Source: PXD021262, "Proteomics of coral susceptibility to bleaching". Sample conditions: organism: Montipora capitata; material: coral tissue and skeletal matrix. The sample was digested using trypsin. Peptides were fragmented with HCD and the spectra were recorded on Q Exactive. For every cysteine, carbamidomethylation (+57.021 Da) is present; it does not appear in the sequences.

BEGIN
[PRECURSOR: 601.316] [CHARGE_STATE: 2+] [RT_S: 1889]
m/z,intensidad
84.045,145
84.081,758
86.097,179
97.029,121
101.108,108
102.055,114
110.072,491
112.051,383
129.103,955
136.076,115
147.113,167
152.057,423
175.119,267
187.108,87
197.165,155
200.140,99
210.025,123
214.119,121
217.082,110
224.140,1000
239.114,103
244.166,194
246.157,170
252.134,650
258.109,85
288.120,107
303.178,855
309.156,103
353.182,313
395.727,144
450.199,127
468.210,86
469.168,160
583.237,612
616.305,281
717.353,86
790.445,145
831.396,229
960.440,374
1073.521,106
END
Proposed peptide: KIENTPTDQR
Confidence: very strong
Elemental formula: C49H84N16O19; Monoisotopic mass: 1200.6099 Da; Matched intensity: 32%; Backbone bonds with an ion: 7 of 9; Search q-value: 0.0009; Order not fixed by the main ion series: P6-D8
What each peak is:
E-H2O immonium: 84.05
K-NH3 immonium: 84.08
L/I immonium: 86.10
a1: 101.11
E immonium: 102.06
y1: 175.12
y2: 303.18
y5: 616.31
y6: 717.35
y7: 831.40
y8: 960.44
y9: 1073.52